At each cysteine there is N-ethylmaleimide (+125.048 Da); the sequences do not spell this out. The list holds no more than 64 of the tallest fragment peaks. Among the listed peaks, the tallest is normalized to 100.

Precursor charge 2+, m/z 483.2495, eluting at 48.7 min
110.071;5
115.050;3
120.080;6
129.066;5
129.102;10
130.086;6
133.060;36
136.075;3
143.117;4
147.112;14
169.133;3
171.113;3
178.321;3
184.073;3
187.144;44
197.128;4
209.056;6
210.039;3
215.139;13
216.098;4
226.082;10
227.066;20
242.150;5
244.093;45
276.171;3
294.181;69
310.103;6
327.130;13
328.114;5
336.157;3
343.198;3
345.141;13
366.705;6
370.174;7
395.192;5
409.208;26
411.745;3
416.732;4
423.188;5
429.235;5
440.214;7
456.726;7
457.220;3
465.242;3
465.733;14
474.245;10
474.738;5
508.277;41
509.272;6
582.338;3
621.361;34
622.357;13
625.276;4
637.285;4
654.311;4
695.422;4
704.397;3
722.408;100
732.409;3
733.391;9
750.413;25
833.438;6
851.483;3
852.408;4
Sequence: DQTIVDFK
Match probability: 0.99
Calculated monoisotopic mass: 964.4866 Da | Mass error: -2.2 ppm | Explained intensity: 71% | Bonds covered: 6 of 7 | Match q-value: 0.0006 | Neutral mass: 964.484 Da | Residues the ladder does not order: D1-Q2
Peak identities: y6 at 722.408; y2 at 294.181; b2 at 244.093; internal TI-CO at 187.144; y4 at 508.277; y5 at 621.361; y3 at 409.208; b2-NH3 at 227.066; y1 at 147.112; internal TI at 215.139; b3-H2O at 327.130; b3 at 345.141; precursor-H2O(2+) at 474.245; b2-H2O at 226.082; y1-H2O at 129.102; b4-H2O at 440.214; F immonium at 120.080; y1-NH3 at 130.086; y7-NH3 at 833.438; precursor-NH3(2+) at 474.738; b3-NH3 at 328.114; internal TIVD at 429.235; b6-H2O at 654.311; internal TI-H2O at 197.128; y7-H2O(2+) at 416.732; a2 at 216.098; y2-H2O at 276.171; y6-H2O at 704.397; internal QTI at 343.198

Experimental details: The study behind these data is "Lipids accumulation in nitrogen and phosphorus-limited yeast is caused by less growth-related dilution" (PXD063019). Species listed for the study: Yarrowia lipolytica and Rhodotorula toruloides. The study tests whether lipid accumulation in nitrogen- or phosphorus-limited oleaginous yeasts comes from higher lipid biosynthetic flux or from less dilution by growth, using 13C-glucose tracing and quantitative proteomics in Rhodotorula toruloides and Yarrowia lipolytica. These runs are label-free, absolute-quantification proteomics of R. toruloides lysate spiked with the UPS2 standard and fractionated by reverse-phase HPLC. Sample conditions: strain: IFO0880; material: cells; method: label-free data-dependent acquisition, Orbitrap Fusion Lumos. For digestion, trypsin was used. Fragmentation method: HCD.